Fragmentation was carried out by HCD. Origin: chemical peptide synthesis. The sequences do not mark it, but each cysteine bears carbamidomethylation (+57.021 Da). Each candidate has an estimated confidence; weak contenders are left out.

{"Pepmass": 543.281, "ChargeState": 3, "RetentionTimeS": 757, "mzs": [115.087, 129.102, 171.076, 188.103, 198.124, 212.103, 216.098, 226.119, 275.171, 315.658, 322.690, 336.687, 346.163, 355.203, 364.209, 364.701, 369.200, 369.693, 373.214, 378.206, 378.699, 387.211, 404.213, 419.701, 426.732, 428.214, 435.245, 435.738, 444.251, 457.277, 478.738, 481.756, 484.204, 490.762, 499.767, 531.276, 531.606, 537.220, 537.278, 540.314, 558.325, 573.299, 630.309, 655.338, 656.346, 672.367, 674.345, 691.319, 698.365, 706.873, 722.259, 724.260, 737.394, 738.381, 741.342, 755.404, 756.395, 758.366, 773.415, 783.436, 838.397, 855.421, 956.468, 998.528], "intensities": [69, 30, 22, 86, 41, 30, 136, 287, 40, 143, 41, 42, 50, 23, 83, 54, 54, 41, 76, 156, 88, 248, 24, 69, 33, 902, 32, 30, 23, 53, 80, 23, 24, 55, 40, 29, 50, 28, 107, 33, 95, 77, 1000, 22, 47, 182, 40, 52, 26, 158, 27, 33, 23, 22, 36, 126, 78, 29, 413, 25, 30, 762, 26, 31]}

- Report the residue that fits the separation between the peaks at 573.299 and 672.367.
  The gap comes to 99.068. The residue that fits is valine (V), residue mass 99.068.

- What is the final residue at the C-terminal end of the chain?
  Lysine, K.

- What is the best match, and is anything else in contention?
  NTTKQVTPQPEEQK [99%]

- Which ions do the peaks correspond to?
  630.309 y5, 428.214 y7(2+), 855.421 y7, 773.415 b7, 226.119 internal PQ, 387.211 b7(2+), 672.367 b6, 706.873 y12(2+), 378.206 b7-H2O(2+), 315.658 y5(2+), 216.098 b2, 755.404 b7-H2O, 537.278 prec-H2O(3+), 378.699 b7-NH3(2+), 188.103 a2, 478.738 y8(2+), 756.395 b7-NH3, 573.299 b5, 419.701 y7-NH3(2+), 490.762 b9-H2O(2+), 457.277 internal TKQV, 656.346 y11(2+), 336.687 b6(2+), 198.124 internal PQ-CO, 499.767 b9(2+), 275.171 y2, 741.342 y6-NH3, 426.732 b8-H2O(2+), 998.528 b9, 838.397 y7-NH3, 435.738 b8(2+), 129.102 y1-H2O, 758.366 y6, 956.468 y8, 698.365 y12-NH3(2+), 484.204 internal QPEE, 404.213 y3, 655.338 b6-NH3

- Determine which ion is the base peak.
  Peak m/z 630.309 -> y5: the last 5 residues (PEEQK), charge 1+.